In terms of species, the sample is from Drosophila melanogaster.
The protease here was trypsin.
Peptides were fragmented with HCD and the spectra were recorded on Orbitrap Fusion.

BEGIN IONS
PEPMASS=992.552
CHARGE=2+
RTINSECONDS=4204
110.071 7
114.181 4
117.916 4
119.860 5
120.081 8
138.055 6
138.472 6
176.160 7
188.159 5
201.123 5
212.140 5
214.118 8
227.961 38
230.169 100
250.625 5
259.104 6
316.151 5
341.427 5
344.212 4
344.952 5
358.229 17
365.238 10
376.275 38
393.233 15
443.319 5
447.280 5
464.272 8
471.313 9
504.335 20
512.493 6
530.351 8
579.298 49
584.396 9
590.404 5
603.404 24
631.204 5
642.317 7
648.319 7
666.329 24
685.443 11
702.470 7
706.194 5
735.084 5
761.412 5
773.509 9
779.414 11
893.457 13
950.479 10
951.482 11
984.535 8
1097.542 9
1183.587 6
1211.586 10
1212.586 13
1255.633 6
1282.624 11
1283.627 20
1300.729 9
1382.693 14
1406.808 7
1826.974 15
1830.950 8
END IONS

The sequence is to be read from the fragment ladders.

With m/z 992.552 and charge 2+, the precursor has a neutral mass of 1983.089 Da.

Reading from the C-terminal end, the y series starts at water plus a proton (19.018):
y1 376.275: +357.257 = K(+229.16)
y2 504.335: +128.060 = Q
y3 603.404: +99.069 = V
y4 702.470: +99.066 = V
y5 773.509: +71.039 = A
Mass difference, last y ion to MH+: 1210.59 = residues left unassigned

b-ion ladder, read starting at the N-terminus, from a single proton (1.007):
b1 393.233: +392.226 = Y with the terminal +229.16
b2 464.272: +71.039 = A
b3 579.298: +115.026 = D
b4 666.329: +87.031 = S
b5 779.414: +113.085 = L/I
b6 893.457: +114.043 = N
b7 950.479: +57.022 = G
b8 1097.542: +147.063 = F
b9 1211.586: +114.044 = N
b10 1282.624: +71.038 = A

The matched peptide is [+229.1629]-YADSINGFNAVVQK[+229.1629], calculated mass 1983.083 Da. The mass differences alone cannot distinguish L from I.

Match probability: 99%
Fragment ions:
mz,ion
120.081,immonium F
201.123,SI internal
230.169,intact tag
316.151,DSI internal
365.238,a1
376.275,y1
393.233,b1
464.272,b2
504.335,y2
579.298,b3
603.404,y3
648.319,b4-H2O
666.329,b4
685.443,y4-NH3
702.470,y4
773.509,y5
779.414,b5
893.457,b6
950.479,b7
951.482,b7 13C
1097.542,b8
1211.586,b9
1212.586,b9 13C
1282.624,b10